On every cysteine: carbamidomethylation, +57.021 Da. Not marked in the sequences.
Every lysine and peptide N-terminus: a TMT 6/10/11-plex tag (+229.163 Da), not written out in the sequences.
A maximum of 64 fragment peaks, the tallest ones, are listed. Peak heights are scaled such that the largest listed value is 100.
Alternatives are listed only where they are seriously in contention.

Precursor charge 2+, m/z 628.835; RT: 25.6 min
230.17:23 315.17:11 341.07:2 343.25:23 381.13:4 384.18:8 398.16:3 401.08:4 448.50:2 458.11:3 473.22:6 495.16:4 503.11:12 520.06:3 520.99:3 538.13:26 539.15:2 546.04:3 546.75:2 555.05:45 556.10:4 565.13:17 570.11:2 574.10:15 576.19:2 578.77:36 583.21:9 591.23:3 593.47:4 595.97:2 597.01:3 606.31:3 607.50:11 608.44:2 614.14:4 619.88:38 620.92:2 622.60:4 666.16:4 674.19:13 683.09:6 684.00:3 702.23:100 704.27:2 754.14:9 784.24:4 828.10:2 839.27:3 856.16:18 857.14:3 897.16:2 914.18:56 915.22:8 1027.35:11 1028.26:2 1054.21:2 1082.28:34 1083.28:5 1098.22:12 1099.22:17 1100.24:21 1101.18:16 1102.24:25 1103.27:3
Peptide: ICAQPGPER [0.99]
Theoretical neutral mass: 1255.6546 Da; Matched intensity: 58%; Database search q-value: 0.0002; Source protein: Surfeit locus protein 6 (Surf6, P70279)
What each peak is: 401.08 is y3; 458.11 is y4; 555.05 is y5; 683.09 is y6; 754.14 is y7; 914.18 is y8; 503.11 is b2; 574.10 is b3; 702.23 is b4; 856.16 is b6; 1082.28 is b8; 538.13 is y5-17; 666.16 is y6-17; 897.16 is y8-17; 839.27 is b6-17; 315.17 is a1; 546.04 is a3; 674.19 is a4; 619.88 is prec-18^2+; 539.15 is y5-17 iso1; 684.00 is y6 iso1; 857.14 is b6 iso1; 915.22 is y8 iso1; 1083.28 is b8 iso1

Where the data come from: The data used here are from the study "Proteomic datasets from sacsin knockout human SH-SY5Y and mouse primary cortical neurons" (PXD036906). Organism of origin: Mus musculus. Cleavage enzyme: trypsin. The spectra were recorded with CID fragmentation. Low-resolution MS/MS; allow 0.5 m/z on fragment masses.